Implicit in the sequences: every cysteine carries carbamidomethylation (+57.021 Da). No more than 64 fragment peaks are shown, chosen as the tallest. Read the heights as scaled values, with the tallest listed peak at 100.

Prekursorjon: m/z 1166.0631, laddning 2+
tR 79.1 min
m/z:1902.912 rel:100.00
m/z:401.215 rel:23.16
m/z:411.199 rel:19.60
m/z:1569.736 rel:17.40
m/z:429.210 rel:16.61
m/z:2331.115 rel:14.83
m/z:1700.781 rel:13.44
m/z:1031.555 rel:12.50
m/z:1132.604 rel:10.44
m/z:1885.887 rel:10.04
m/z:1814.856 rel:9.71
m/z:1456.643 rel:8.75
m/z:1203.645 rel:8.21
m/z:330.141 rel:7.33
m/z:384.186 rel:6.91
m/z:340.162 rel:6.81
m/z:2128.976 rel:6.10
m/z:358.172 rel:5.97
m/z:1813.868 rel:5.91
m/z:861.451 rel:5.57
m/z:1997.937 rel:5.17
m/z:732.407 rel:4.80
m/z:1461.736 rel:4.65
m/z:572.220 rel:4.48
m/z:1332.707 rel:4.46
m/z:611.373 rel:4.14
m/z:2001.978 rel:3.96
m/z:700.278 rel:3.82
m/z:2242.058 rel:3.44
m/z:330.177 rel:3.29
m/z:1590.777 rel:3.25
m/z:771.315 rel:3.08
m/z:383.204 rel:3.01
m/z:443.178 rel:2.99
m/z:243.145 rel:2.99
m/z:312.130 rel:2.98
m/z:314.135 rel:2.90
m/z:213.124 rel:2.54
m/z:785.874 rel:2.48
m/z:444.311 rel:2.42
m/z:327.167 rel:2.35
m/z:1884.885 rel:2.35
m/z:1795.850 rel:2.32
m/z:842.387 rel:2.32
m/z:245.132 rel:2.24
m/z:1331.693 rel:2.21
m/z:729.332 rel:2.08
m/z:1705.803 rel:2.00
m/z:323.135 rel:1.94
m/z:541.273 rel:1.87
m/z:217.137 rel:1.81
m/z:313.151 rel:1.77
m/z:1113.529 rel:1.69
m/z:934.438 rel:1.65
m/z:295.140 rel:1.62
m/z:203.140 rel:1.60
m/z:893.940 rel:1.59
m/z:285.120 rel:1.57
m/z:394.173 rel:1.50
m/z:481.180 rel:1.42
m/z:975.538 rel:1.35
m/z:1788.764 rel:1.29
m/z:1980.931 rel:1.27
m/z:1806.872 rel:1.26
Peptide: ASGGGVPTDEEQATGLEREIMLA
Certainty: high, 99%
Formula: C96H159N27O38S
Theoretical neutral mass: 2330.1060 Da
Matched intensity: 67%
Cleavages seen: 11 of 22
Protein's organism: Homo sapiens
Peak annotations: 203.140 y2; 732.407 y6; 861.451 y7; 1031.555 y9; 1132.604 y10; 1203.645 y11; 1331.693 y12; 1902.912 y17; 2001.978 y18; 330.141 b5; 429.210 b6; 1997.937 b20; 2128.976 b21; 2242.058 b22; 1885.887 y17-17; 312.130 b5-18; 411.199 b6-18; 1980.931 b20-17; 401.215 a6; 2331.115 parent; 217.137 int(IM-28); 245.132 int(IM); 314.135 int(PTD); 358.172 int(QATG); 443.178 int(PTDE); 572.220 int(PTDEE); 700.278 int(PTDEEQ)

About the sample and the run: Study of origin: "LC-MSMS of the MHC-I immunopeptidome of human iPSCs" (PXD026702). Sample source (organism): Homo sapiens. Conditions of this sample: strain: Fibro-iPSC; material: cells; treatment: untreated; extract: MHC class I immunoprecipitation (W6/32). These are peptides measured without any protease digest. Instrument used: Q Exactive HF.